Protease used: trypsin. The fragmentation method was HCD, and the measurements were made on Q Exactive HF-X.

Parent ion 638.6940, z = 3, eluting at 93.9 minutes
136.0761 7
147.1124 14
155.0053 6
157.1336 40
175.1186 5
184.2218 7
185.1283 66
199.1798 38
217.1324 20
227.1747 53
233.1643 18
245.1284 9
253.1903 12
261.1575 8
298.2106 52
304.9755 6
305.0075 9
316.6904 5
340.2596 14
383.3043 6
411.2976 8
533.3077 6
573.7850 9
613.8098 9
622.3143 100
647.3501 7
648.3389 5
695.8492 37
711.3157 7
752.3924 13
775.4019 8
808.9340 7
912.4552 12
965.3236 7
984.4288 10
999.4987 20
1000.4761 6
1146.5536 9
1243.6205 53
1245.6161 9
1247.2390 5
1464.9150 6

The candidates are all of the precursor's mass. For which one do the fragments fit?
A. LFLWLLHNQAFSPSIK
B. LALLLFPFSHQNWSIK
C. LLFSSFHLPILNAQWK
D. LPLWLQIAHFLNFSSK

B; LALLLFPFSHQNWSIK. Count the b and y ions that match: 2 for A, 16 for B, 2 for C and 1 for D.

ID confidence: firm, 99%
Explained peaks: y1 (147.1124); y4 (533.3077); y5 (647.3501); y6 (775.4019); y7 (912.4552); y8 (999.4987); y9 (1146.5536); y9^2 (573.7850); y10 (1243.6205); y10^2 (622.3143); y11^2 (695.8492); y12^2 (752.3924); y13^2 (808.9340); b2 (185.1283); b3 (298.2106); b4 (411.2976); y10-NH3^2 (613.8098); a2 (157.1336); a4 (383.3043); int. LL-CO (199.1798); int. FP-CO (217.1324); int. LL (227.1747); int. LF-CO (233.1643); int. FP (245.1284); int. LF (261.1575); int. LLL (340.2596); int. PFSHQN (711.3157)